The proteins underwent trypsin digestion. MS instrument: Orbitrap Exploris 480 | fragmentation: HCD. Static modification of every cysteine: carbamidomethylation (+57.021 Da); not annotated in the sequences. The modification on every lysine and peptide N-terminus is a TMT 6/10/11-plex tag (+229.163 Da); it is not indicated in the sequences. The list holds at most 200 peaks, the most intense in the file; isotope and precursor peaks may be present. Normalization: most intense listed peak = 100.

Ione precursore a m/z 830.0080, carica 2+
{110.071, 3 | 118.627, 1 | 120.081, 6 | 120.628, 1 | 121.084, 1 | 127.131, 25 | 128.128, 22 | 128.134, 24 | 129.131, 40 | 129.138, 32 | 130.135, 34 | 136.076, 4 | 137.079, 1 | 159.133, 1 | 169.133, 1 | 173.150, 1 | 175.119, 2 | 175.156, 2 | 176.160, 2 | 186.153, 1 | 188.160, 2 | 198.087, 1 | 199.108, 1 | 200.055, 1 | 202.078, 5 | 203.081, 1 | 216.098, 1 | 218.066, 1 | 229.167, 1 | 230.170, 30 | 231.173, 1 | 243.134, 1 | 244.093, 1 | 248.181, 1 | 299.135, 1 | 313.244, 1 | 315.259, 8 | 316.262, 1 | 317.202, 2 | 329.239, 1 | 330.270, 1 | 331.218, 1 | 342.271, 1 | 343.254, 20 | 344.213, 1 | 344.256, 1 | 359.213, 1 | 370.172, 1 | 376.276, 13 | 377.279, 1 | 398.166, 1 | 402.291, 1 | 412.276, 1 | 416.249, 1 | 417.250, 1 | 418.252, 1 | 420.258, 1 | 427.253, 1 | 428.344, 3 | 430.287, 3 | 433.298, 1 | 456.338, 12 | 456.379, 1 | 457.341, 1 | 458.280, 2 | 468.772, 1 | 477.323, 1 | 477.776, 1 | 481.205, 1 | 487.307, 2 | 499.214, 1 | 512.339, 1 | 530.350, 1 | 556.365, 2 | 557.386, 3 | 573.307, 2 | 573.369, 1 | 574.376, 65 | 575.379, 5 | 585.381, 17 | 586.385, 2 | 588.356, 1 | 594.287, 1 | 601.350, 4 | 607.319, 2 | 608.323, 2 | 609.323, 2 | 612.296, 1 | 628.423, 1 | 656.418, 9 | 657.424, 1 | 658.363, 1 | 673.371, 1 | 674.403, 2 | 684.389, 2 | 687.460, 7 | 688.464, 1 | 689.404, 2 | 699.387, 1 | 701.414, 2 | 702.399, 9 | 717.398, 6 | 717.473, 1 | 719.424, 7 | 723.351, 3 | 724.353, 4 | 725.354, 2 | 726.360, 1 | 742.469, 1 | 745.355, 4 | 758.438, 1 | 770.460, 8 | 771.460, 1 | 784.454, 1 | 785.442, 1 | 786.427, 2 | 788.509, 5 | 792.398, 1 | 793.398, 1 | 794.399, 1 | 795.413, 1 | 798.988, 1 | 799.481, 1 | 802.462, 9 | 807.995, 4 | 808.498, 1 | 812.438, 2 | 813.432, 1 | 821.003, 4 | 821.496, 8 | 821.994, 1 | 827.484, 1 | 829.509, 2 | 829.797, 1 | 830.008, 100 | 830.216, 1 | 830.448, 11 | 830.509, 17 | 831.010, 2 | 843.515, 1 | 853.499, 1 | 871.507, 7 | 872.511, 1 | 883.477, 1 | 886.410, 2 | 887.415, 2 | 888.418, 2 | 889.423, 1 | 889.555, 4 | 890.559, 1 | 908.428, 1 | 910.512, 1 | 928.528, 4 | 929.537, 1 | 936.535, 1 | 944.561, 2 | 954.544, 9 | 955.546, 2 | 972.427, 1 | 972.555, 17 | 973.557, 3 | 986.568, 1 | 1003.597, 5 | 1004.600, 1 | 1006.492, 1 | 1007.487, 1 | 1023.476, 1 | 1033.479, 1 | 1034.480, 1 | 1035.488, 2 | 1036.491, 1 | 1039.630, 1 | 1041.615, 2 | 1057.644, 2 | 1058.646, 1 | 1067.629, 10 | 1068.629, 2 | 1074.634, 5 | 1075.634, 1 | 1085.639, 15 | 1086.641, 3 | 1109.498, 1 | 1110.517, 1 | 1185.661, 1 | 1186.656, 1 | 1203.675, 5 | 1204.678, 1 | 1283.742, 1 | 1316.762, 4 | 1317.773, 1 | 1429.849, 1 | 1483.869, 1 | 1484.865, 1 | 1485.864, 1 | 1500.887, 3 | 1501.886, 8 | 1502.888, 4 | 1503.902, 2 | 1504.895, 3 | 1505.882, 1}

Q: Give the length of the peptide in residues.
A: A total of 11 residues.

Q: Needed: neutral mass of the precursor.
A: The value is 1658.001 Da, the product of (m/z − 1.00728) and 2.

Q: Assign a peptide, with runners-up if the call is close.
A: LIEANTTIPTK
Assignment confidence: 0.99

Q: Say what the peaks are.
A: 127.131: reporter ion, 128.128: reporter ion, 128.134: reporter ion, 129.131: reporter ion, 129.138: reporter ion, 130.135: reporter ion, 198.087: internal NT-H2O, 199.108: internal PT, 216.098: internal NT, 230.170: cleaved tag, 231.173: cleaved tag+i, 243.134: internal IE, 315.259: a1, 316.262: a1+i, 343.254: b1, 344.256: b1+i, 376.276: y1, 377.279: y1+i, 428.344: a2, 456.338: b2, 457.341: b2+i, 477.323: y2, 556.365: y3-H2O, 557.386: a3, 574.376: y3, 575.379: y3+i, 585.381: b3, 586.385: b3+i, 628.423: a4, 656.418: b4, 657.424: b4+i, 687.460: y4, 688.464: y4+i, 742.469: a5, 770.460: b5, 771.460: b5+i, 788.509: y5, 821.003: parent-H2O^2, 821.496: parent-NH3^2, 821.994: parent-NH3^2+i, 830.008: parent^2, 830.509: parent^2+i, 831.010: parent^2+2i, 843.515: a6, 853.499: b6-H2O, 871.507: b6, 872.511: b6+i, 889.555: y6, 890.559: y6+i, 944.561: a7, 954.544: b7-H2O, 955.546: b7-H2O+i, 972.555: b7, 973.557: b7+i, 986.568: y7-NH3, 1003.597: y7, 1004.600: y7+i, 1057.644: a8, 1058.646: a8+i, 1067.629: b8-H2O, 1068.629: b8-H2O+i, 1074.634: y8, 1075.634: y8+i, 1085.639: b8, 1086.641: b8+i, 1185.661: y9-H2O, 1186.656: y9-H2O+i, 1203.675: y9, 1204.678: y9+i, 1283.742: b10, 1316.762: y10, 1317.773: y10+i

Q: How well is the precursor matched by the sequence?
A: The deviation from the calculated m/z of 830.0083 is -0.3 ppm.

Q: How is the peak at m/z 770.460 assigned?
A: The m/z 770.460 peak is b5, meaning the first 5 residues (LIEAN), charge 1+.

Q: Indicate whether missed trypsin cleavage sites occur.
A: None were missed.